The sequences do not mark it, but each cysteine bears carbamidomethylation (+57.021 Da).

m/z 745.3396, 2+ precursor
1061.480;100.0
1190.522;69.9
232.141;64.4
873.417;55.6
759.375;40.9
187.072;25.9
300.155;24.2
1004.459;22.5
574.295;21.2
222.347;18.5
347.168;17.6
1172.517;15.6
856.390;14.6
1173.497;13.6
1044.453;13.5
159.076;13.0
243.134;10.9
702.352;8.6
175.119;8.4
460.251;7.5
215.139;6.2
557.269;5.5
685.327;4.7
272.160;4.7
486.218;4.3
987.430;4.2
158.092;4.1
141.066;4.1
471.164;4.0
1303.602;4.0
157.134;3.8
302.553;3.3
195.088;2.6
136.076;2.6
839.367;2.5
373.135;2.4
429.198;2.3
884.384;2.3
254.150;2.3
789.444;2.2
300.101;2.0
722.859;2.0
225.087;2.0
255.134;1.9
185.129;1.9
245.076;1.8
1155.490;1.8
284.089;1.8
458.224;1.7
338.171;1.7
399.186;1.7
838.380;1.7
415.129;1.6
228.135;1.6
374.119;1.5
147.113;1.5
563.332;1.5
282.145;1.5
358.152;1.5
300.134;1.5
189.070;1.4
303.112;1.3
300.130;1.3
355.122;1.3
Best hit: DAIEGMNGQNLDGR
How sure: almost certain, 99%
Mods: none; Theoretical neutral mass: 1488.6627 Da; Precursor mass error: +1.3 ppm; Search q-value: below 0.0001; Measured neutral mass: 1488.665 Da; Residues the ladder does not order: D1-A2
Peak labels: {"internal-AI-CO": 157.134, "y(1)-NH3": 158.092, "a(2)": 159.076, "y(1)": 175.119, "internal-AI": 185.129, "b(2)": 187.072, "internal-GM": 189.070, "internal-IE-CO": 215.139, "internal-NL": 228.135, "y(2)": 232.141, "internal-IE": 243.134, "a(3)": 272.160, "b(3)-H2O": 282.145, "internal-NGQ": 300.130, "b(3)": 300.155, "internal-GMN": 303.112, "y(3)": 347.168, "b(4)": 429.198, "a(5)": 458.224, "y(4)": 460.251, "b(5)": 486.218, "y(5)-NH3": 557.269, "y(5)": 574.295, "y(6)-NH3": 685.327, "y(6)": 702.352, "y(7)": 759.375, "y(8)-NH3": 856.390, "y(8)": 873.417, "y(9)-NH3": 987.430, "y(9)": 1004.459, "y(10)-NH3": 1044.453, "y(10)": 1061.480, "y(11)-H2O": 1172.517, "y(11)-NH3": 1173.497, "y(11)": 1190.522, "y(12)": 1303.602}

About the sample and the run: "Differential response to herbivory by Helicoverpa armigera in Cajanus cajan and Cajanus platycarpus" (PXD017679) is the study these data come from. Species: Cajanus cajan. The sample: material: leaf. Protein cleavage by trypsin. Analysis was carried out on Q Exactive HF.